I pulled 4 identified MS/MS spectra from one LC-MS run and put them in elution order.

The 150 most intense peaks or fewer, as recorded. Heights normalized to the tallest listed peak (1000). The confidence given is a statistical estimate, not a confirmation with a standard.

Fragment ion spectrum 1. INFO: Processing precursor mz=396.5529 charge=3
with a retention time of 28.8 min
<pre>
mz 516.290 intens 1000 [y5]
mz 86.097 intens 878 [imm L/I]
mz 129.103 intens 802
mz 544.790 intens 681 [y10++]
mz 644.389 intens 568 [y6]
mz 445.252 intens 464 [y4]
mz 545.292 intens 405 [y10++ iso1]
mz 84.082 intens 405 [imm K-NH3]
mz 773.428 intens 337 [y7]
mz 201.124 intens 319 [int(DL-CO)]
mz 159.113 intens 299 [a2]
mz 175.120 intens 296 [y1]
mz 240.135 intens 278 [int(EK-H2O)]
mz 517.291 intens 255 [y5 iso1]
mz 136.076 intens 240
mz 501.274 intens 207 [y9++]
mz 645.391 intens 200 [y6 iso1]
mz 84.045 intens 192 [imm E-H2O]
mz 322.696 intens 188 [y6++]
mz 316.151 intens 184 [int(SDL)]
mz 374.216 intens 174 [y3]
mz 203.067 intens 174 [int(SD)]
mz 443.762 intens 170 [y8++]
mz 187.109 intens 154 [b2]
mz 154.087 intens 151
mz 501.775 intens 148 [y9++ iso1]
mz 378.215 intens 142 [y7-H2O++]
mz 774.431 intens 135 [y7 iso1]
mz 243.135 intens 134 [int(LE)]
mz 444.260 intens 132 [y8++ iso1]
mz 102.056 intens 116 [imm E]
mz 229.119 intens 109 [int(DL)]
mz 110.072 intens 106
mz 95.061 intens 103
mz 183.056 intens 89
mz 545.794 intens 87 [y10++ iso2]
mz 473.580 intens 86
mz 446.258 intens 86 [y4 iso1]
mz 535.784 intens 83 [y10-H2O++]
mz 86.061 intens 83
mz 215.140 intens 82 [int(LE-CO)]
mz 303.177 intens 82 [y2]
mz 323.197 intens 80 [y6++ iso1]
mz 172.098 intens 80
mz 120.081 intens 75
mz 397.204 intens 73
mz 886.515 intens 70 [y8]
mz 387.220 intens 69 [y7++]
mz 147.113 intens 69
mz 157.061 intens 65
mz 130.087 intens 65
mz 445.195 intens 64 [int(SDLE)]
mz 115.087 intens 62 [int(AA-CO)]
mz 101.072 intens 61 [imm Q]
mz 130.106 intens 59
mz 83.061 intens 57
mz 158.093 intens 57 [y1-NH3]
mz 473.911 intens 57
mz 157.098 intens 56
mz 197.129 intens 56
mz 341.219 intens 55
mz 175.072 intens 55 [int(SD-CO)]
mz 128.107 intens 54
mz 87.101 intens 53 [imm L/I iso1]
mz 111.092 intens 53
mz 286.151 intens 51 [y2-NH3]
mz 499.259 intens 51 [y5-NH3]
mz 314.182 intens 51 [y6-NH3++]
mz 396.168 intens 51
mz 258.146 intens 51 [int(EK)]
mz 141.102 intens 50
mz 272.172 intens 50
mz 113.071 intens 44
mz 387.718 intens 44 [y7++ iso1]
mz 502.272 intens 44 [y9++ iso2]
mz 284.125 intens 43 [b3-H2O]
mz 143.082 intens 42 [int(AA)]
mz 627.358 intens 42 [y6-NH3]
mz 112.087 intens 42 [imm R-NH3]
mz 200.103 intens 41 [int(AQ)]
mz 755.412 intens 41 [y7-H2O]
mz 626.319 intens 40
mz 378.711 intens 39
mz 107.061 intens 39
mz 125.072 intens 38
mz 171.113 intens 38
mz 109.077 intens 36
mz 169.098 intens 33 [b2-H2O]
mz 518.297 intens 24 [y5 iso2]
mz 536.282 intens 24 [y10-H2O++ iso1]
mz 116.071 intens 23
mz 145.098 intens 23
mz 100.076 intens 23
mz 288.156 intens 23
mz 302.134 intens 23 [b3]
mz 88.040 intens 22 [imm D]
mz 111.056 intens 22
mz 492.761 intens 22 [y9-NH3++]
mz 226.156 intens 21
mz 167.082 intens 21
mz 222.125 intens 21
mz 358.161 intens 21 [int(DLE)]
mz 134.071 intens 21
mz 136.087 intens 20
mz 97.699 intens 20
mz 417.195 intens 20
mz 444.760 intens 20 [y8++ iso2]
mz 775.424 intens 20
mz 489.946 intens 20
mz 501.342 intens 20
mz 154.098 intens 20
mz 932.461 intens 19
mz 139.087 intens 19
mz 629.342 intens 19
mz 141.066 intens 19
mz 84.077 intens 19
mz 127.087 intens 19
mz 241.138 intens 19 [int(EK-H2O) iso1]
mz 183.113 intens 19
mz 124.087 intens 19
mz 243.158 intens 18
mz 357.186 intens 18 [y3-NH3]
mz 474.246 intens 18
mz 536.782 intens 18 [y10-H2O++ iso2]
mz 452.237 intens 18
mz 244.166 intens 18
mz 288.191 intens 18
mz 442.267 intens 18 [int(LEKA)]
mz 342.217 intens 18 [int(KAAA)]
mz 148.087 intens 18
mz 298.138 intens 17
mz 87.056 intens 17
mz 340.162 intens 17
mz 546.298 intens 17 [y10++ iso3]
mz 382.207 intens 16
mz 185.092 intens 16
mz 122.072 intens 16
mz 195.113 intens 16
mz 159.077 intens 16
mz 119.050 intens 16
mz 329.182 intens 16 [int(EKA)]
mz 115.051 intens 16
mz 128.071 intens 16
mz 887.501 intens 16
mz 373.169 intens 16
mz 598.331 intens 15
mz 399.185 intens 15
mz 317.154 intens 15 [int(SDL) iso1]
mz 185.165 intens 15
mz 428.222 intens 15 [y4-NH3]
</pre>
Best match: VSDLEKAAAQR
Confidence in the match: 99%
Calculated mass: 1186.6306 Da | Measured neutral mass: 1186.637 Da

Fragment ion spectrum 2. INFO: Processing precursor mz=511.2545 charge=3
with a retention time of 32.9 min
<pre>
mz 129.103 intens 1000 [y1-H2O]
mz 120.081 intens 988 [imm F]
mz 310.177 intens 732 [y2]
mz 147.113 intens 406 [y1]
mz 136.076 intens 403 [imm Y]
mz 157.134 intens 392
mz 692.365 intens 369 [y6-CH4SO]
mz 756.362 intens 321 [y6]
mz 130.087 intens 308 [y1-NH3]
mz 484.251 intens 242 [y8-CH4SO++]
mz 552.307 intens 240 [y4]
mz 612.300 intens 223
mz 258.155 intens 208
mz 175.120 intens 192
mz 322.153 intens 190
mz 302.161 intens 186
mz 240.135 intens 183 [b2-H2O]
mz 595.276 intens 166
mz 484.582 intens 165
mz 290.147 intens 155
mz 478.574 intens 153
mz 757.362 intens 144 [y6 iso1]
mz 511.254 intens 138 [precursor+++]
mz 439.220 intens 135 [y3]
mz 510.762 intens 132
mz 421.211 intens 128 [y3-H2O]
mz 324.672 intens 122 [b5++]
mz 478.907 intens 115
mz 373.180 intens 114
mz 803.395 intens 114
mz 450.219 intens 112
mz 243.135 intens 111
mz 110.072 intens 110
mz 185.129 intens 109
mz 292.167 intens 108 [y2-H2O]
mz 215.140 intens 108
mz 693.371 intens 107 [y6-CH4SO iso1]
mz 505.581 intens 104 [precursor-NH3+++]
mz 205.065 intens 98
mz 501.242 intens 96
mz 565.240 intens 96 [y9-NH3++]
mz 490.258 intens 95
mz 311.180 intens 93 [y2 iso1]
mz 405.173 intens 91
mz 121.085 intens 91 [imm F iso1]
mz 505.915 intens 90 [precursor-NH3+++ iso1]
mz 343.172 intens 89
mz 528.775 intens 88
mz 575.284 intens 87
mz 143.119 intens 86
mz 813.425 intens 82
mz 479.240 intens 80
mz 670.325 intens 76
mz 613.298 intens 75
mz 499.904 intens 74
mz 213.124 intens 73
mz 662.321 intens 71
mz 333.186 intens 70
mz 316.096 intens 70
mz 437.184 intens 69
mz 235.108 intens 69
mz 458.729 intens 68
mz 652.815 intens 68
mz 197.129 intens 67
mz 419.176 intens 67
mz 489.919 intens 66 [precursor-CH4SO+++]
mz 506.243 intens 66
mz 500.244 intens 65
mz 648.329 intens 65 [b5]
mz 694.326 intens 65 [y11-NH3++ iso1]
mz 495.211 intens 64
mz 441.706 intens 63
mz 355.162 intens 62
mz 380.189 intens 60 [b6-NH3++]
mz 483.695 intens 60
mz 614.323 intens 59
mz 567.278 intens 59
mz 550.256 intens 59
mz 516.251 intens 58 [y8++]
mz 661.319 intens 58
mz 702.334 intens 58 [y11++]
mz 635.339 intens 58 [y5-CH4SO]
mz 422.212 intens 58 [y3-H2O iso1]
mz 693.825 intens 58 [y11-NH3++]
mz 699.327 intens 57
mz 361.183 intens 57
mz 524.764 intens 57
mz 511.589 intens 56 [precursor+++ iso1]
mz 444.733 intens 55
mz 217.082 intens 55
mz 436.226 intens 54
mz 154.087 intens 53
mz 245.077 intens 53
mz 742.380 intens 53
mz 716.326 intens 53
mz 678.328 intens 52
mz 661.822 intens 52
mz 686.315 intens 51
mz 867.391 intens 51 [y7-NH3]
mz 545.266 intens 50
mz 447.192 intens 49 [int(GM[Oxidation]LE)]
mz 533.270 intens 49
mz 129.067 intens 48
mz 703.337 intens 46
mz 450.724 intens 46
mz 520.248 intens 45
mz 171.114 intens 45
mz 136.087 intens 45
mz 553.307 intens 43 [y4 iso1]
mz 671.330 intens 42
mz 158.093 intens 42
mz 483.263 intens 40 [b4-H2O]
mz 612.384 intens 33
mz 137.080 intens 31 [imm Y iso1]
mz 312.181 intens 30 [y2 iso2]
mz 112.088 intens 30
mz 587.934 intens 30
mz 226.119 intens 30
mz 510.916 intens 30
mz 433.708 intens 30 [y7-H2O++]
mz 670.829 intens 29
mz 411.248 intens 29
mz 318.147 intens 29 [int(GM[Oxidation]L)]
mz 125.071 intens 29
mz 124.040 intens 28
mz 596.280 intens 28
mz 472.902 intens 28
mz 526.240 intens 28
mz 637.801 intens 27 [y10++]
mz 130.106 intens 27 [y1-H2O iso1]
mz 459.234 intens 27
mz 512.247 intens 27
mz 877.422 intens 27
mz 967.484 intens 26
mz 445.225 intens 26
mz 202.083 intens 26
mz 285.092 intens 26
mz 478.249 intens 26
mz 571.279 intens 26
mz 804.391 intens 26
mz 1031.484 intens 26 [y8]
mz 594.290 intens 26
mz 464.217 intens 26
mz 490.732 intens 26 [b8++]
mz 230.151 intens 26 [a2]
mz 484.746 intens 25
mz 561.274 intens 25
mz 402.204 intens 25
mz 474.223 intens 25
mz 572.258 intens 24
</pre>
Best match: KEKDFQGM[Oxidation]LEYK
Confidence in the match: 99%
Calculated mass: 1530.7388 Da | Measured neutral mass: 1530.742 Da

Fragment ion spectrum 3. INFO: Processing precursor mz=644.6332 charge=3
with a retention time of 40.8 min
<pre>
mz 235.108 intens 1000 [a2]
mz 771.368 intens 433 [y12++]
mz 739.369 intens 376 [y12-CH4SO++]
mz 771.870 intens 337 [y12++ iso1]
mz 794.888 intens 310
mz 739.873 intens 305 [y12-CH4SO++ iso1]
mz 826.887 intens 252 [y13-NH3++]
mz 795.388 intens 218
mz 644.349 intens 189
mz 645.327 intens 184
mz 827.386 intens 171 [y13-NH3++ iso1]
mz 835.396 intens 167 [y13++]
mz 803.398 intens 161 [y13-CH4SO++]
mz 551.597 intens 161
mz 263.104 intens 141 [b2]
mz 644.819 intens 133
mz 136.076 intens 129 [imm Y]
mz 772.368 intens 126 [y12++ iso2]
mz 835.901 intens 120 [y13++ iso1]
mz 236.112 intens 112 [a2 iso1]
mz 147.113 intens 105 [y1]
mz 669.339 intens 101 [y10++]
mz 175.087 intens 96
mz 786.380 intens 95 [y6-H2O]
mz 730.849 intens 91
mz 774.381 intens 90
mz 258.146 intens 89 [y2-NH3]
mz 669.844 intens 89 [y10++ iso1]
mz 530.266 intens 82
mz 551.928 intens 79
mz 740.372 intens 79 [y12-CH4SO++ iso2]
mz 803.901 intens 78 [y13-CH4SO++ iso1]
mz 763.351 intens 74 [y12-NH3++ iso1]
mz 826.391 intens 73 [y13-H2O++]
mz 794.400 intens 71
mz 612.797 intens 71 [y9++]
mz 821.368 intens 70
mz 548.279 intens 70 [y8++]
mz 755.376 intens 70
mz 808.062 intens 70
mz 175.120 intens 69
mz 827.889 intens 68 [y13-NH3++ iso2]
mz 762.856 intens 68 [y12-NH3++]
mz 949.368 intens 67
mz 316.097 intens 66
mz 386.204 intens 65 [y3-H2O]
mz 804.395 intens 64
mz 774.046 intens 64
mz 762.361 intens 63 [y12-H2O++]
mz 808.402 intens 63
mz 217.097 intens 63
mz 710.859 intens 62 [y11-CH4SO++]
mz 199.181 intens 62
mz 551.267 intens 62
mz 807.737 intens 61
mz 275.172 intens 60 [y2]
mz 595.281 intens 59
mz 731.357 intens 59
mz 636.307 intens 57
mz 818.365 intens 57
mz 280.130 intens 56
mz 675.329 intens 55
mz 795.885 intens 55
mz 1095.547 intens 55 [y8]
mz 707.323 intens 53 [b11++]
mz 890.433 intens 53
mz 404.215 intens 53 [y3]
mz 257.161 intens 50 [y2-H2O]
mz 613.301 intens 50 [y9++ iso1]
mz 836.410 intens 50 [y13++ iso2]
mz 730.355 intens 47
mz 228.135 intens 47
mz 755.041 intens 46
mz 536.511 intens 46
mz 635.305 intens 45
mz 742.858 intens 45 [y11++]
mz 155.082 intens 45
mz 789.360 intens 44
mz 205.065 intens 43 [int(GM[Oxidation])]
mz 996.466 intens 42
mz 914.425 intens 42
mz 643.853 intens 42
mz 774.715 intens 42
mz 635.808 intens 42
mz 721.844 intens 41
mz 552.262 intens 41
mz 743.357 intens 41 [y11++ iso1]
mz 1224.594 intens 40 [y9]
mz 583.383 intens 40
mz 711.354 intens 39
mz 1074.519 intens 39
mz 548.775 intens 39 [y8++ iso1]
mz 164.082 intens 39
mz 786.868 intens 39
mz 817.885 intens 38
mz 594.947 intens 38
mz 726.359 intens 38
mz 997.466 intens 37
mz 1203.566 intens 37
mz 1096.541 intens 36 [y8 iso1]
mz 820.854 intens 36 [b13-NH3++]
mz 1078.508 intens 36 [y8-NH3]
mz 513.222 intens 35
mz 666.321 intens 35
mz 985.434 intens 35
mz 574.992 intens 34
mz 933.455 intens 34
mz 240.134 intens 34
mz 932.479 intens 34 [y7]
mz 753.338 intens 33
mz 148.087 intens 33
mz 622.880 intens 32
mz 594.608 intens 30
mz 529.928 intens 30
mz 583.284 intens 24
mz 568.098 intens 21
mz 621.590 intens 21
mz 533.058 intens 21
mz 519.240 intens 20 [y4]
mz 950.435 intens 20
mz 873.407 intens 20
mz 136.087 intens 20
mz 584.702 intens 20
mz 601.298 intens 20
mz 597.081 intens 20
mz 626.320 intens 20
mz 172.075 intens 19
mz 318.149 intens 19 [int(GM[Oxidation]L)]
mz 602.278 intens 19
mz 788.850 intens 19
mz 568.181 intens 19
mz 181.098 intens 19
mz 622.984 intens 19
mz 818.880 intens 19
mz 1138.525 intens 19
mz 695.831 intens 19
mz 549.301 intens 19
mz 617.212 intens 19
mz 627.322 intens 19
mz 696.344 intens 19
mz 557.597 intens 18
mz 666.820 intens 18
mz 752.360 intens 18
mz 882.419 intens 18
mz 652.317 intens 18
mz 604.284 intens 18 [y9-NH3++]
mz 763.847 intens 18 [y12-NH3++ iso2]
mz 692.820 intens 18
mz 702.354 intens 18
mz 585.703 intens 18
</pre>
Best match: DFQGM[Oxidation]LEYKREDEQK
Confidence in the match: 99%
Calculated mass: 1930.8731 Da | Protein's organism: Mus musculus | Measured neutral mass: 1930.878 Da

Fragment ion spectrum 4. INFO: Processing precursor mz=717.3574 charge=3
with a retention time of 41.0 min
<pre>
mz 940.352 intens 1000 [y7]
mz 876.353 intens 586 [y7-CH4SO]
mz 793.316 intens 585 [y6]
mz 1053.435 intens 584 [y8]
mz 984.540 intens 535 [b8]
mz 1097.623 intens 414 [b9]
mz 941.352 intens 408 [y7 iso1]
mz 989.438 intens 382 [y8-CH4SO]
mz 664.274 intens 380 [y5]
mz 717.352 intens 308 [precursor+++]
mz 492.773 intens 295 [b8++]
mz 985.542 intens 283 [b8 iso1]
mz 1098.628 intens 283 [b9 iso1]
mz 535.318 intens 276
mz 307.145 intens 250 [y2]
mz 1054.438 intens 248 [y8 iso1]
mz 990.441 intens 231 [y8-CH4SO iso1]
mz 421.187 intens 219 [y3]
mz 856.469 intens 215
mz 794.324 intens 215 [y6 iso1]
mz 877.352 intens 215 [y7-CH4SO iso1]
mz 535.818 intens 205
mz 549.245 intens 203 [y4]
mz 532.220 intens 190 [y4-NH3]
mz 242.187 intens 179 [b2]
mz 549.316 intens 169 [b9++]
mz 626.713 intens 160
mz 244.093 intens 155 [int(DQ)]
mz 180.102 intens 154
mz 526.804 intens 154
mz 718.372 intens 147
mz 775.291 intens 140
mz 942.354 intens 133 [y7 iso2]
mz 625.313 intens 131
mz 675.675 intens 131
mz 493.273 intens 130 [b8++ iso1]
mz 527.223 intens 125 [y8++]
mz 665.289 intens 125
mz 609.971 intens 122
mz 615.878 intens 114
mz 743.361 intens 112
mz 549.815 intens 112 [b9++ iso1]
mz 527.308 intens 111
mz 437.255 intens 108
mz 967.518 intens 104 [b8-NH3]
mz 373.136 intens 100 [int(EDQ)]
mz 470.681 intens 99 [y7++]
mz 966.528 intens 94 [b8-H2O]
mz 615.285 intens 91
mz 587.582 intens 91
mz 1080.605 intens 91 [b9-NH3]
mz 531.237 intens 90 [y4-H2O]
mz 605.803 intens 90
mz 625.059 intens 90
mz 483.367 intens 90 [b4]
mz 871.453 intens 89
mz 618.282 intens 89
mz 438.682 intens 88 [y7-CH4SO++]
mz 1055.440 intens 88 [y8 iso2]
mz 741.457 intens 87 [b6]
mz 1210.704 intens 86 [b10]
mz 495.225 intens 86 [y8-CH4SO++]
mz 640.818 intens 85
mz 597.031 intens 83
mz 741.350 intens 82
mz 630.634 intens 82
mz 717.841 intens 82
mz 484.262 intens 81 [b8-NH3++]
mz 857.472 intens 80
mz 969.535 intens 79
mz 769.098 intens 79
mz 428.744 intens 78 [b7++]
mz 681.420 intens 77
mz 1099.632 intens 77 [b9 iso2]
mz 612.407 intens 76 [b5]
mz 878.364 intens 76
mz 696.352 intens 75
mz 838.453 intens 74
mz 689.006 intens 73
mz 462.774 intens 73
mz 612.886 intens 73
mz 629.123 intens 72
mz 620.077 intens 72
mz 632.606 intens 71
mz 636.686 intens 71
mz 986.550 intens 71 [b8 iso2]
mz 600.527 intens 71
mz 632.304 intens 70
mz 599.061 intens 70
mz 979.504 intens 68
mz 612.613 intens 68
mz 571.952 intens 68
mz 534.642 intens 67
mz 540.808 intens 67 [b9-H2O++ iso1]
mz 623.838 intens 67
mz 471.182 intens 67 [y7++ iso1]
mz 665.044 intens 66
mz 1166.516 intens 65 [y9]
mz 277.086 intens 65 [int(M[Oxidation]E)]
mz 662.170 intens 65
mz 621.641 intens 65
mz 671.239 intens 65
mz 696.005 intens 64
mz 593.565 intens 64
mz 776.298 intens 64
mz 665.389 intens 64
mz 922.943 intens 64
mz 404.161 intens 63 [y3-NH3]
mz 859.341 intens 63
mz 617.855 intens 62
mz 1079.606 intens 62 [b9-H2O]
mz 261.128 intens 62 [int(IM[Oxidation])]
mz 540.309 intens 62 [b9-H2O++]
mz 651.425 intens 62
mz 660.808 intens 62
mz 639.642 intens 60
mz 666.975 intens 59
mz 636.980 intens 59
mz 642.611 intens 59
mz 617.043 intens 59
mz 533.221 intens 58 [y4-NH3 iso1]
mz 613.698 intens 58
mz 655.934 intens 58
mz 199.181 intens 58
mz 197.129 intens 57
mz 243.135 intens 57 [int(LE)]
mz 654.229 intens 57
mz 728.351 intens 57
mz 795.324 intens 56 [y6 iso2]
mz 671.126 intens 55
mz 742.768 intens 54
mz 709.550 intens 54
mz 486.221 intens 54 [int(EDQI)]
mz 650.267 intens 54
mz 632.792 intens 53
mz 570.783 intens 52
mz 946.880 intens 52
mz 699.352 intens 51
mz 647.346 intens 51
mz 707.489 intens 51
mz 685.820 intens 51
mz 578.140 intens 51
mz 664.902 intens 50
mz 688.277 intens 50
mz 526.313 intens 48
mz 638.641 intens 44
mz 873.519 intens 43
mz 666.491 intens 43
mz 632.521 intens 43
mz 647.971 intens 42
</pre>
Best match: LKKLEEDQIIM[Oxidation]EDQNC[Carbamidomethyl]K
Confidence in the match: 99%
Calculated mass: 2149.0395 Da | Protein's organism: Mus musculus | Measured neutral mass: 2149.050 Da

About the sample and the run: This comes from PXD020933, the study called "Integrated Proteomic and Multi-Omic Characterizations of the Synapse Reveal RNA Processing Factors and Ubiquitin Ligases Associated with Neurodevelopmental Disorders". The study's record names Homo sapiens and Mus musculus. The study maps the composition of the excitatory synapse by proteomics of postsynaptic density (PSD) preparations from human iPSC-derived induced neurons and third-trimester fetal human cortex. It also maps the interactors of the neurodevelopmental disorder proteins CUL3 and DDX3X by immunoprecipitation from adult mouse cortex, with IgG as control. Conditions of this sample: material: cortex; genotype: wild type; treatment: immunoprecipitation with anti-CUL3; time: adult; extract: immunoprecipitate. Protein cleavage by trypsin. Data were collected with HCD fragmentation on Q Exactive.